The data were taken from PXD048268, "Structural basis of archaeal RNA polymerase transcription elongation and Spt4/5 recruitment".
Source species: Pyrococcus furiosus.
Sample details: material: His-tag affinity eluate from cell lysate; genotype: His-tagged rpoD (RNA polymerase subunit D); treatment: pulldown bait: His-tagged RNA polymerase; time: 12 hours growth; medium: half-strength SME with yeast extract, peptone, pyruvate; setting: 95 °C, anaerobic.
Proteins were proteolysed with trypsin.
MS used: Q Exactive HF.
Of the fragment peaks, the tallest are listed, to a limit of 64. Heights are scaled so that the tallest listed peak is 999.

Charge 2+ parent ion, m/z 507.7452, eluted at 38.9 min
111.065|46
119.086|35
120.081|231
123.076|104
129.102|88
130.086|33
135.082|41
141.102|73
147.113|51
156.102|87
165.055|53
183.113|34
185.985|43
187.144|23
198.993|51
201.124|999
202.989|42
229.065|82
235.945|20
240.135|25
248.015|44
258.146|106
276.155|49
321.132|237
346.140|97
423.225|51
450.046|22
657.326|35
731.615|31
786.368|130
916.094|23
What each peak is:
* 120.081 = immonium F
* 129.102 = y1-H2O
* 130.086 = y1-NH3
* 147.113 = y1
* 201.124 = a2
* 258.146 = y2-H2O
* 276.155 = y2
* 423.225 = y3
* 657.326 = y5
* 786.368 = y6
Match: DIESFFEK 99%
Modified residues: none; Intensity explained: 59%; Source protein: Rubrerythrin (PFDSM3638_00630, A0A5C0XNS4); Residues whose order the peaks leave open: D1-I2, S4-F5